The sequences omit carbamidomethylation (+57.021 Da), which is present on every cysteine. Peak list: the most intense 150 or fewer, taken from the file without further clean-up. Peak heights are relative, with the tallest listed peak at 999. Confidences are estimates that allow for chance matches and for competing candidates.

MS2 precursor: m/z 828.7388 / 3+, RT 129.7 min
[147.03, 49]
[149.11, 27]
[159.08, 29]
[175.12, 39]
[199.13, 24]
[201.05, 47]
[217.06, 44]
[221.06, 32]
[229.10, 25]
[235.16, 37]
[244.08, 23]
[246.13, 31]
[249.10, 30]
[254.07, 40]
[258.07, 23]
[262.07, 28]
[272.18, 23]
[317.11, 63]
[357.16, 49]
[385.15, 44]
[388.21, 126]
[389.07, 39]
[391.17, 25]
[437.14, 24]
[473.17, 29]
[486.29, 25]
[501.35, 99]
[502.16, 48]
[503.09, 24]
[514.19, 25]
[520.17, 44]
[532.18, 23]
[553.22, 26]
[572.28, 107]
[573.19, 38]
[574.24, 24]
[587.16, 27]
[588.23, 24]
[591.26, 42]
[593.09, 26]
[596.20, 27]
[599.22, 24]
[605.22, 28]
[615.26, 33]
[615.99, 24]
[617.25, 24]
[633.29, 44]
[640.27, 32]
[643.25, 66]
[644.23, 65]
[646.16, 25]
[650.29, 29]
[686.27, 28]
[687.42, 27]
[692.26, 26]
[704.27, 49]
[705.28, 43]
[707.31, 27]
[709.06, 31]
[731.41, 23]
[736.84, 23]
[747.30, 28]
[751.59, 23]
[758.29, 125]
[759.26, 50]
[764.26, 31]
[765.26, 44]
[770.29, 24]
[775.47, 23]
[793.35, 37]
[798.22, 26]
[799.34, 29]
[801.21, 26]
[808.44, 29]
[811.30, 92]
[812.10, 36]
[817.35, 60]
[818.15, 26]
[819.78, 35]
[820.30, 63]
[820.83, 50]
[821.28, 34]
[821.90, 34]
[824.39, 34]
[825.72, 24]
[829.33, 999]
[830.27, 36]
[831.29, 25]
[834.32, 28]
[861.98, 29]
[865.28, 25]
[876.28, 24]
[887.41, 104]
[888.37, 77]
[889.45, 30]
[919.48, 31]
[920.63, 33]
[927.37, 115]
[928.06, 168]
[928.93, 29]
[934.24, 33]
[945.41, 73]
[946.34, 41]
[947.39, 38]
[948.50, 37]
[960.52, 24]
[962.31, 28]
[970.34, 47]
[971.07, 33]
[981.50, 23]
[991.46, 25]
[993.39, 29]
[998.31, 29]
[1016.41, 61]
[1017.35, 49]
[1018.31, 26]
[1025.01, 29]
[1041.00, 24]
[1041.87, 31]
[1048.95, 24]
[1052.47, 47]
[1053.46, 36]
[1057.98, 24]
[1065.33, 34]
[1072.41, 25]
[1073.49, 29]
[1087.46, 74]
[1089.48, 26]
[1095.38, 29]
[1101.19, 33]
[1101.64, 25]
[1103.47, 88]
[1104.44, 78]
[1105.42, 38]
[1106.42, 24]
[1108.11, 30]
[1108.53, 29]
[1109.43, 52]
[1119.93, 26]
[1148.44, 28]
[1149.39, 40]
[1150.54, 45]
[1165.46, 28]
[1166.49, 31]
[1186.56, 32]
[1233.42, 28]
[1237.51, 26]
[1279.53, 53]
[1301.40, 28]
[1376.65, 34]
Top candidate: LSAITM[+15.9949]ALQYGSESEEDAALAAAR
Posterior probability: 0.99
Alternatives: -
Modified residues: oxidation on M6
Explained intensity: 30%
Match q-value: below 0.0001
Protein's organism: Mus musculus
Observed mass: 2483.195 Da
Residues whose order the peaks leave open: L1-S2, S12-E13
What each peak is: {"175.12": "y1", "201.05": "b2", "229.10": "y2-17", "244.08": "a3", "246.13": "y2", "254.07": "b3-18", "272.18": "b3", "317.11": "y3", "385.15": "b4", "388.21": "y4", "389.07": "y4 iso1", "486.29": "b5", "501.35": "y5", "572.28": "y6", "573.19": "y6 iso1", "615.26": "b6-18", "633.29": "b6", "643.25": "y7", "686.27": "b7-18", "704.27": "b7", "758.29": "y8", "759.26": "y8 iso1", "770.29": "y15(2+)", "817.35": "b8", "834.32": "y16(2+)", "887.41": "y9", "927.37": "b9-18", "945.41": "b9", "946.34": "b9 iso1", "1016.41": "y10", "1017.35": "y10 iso1", "1048.95": "b20(2+)", "1103.47": "y11", "1104.44": "y11 iso1", "1108.53": "b10", "1119.93": "b22(2+)", "1148.44": "b11-17", "1165.46": "b11"}

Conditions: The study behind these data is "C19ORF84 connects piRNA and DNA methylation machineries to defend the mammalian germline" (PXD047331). Species: Mus musculus. Protease for the digest: trypsin. These are HCD spectra acquired on Orbitrap Fusion Lumos. Fragment masses are of low resolution, good to about 0.5 m/z.